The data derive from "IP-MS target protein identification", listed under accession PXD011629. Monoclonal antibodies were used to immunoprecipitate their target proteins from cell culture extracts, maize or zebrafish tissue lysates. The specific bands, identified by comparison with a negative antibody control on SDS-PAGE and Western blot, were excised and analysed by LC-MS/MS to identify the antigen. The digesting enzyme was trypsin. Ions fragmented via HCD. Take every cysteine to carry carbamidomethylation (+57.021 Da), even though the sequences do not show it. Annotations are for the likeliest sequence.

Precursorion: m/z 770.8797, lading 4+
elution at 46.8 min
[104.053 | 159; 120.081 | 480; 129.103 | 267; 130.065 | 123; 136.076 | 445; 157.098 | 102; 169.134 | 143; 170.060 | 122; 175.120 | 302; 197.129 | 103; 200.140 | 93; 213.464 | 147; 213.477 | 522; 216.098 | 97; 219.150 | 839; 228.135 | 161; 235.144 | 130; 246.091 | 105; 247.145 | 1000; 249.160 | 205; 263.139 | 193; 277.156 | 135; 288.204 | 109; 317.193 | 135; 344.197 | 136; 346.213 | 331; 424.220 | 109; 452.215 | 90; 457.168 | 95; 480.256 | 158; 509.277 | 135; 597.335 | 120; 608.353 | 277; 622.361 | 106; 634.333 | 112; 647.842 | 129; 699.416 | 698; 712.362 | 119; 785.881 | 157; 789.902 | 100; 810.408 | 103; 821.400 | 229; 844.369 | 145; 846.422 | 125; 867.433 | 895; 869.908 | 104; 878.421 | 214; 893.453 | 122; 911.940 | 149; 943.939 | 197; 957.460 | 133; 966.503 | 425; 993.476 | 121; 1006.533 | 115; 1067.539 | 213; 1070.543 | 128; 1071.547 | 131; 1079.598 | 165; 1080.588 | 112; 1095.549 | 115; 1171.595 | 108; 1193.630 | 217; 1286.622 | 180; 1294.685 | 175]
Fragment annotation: 175.120 y1, 317.193 y3, 480.256 y4, 608.353 y5, 810.408 y7, 867.433 y8, 966.503 y9, 1193.630 y11, 1294.685 y12, 647.842 y12++, 712.362 y13++, 785.881 y14++, 821.400 y15++, 878.421 y16++, 943.939 y17++, 993.476 y18++, 1286.622 y25++, 247.145 b2, 346.213 b3, 509.277 b4, 622.361 b5, 1095.549 b11, 846.422 y16-CH4SO++, 869.908 y16-NH3++, 911.940 y17-CH4SO++, 219.150 a2, 129.103 internal VG-CO, 157.098 internal VG, 200.140 internal IN-CO, 216.098 internal TN, 228.135 internal IN, 235.144 internal VY-CO, 246.091 internal MN, 249.160 internal YI-CO, 263.139 internal VY, 277.156 internal YI, 104.053 imm M, 120.081 imm F, 136.076 imm Y
Putative peptide: VFVYINSGSGAVMNAM(ox)ETNLVGSDKYAAR
Confidence: fairly high
Lower-ranked matches: none found
Formula: C133H210N36O44S2; Mass error: +5.0 ppm; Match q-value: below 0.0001; Protein match: Integrin alpha-4 (ITGA4, P13612); Protein positions: 339-367; Organism: Homo sapiens